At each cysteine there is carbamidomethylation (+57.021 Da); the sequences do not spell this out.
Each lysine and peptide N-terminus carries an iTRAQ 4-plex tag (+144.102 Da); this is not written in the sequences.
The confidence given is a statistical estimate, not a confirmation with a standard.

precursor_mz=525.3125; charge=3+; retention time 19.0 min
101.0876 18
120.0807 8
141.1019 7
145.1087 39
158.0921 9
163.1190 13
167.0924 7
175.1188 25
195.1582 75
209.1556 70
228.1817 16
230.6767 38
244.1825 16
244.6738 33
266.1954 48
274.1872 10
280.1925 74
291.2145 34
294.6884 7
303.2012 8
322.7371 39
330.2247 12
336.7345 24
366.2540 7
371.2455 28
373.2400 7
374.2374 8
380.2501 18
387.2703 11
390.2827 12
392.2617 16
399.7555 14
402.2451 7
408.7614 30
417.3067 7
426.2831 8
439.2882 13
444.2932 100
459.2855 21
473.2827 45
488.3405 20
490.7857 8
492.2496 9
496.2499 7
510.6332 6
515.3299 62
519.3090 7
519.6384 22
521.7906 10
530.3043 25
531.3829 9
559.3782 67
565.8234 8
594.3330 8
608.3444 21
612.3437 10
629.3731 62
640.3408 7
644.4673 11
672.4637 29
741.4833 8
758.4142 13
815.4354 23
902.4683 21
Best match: KAAISGENAGLVR
Estimated confidence: almost certain, 99%
Other contenders: n/a
Modified residues: only the fixed ones | Calculated mass: 1572.9191 Da | Error: -2.2 ppm | Explained intensity: 66% | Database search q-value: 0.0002 | Source protein: Inter-alpha-trypsin inhibitor heavy chain H1 (ITIH1, P19827) | Taxon: Homo sapiens | Stretches of unproven order: none
Peak annotations:
* 145.1087 = cleaved tag
* 158.0921 = y1-NH3
* 175.1188 = y1
* 209.1556 = b1^2+
* 244.6738 = b2^2+
* 274.1872 = y2
* 280.1925 = b3^2+
* 336.7345 = b4^2+
* 371.2455 = b5-H2O^2+
* 380.2501 = b5^2+
* 387.2703 = y3
* 399.7555 = b6-H2O^2+
* 408.7614 = b6^2+
* 417.3067 = b1
* 426.2831 = y4-H2O
* 444.2932 = y4
* 473.2827 = b7^2+
* 488.3405 = b2
* 515.3299 = y5
* 519.3090 = prec-H2O^3+
* 519.6384 = prec-NH3^3+
* 521.7906 = b8-NH3^2+
* 530.3043 = b8^2+
* 531.3829 = a3
* 559.3782 = b3
* 565.8234 = b9^2+
* 594.3330 = b10^2+
* 612.3437 = y6-NH3
* 629.3731 = y6
* 644.4673 = a4
* 672.4637 = b4
* 741.4833 = b5-H2O
* 758.4142 = y7
* 815.4354 = y8
* 902.4683 = y9

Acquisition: Biological source: Homo sapiens. Conditions of this sample: material: brain vessel tissue; groups in itraq mix: control and three intracranial aneurysm subgroups (pooled). The peptides result from digestion with trypsin. Data were collected with HCD fragmentation on LTQ Orbitrap.